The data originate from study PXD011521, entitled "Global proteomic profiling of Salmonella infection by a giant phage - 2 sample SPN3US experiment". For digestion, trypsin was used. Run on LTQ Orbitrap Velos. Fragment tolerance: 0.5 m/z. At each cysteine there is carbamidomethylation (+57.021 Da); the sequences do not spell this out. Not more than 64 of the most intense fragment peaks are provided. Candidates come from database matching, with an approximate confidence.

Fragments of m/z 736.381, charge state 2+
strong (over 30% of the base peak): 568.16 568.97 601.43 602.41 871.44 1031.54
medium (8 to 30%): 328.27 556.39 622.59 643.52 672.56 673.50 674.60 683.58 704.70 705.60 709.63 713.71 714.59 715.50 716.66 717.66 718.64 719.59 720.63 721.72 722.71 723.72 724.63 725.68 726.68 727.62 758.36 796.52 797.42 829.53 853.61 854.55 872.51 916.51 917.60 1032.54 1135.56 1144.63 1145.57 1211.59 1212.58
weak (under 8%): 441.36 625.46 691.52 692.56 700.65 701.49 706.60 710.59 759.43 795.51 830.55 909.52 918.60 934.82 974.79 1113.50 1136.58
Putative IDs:
* IDVLDSDIPTAAGGK, confident, 99%
Elemental formula: C63H106N16O24; Bonds covered: 8 of 14; Residues the ladder does not order: I1-D2, P9-A12, G13-K15
Peak annotations:
601.43  y7
871.44  b8
1031.54  y11
602.41  y7+i
916.51  y10
714.59  y8
1032.54  y11+i
758.36  b7
872.51  b8+i
1144.63  y12
829.53  y9
622.59  y13^2
328.27  b3
917.60  y10+i
556.39  b5
715.50  y8+i
1145.57  y12+i
643.52  b6
1211.59  b12
830.55  y9+i
625.46  b6-H2O
441.36  b4
759.43  b7+i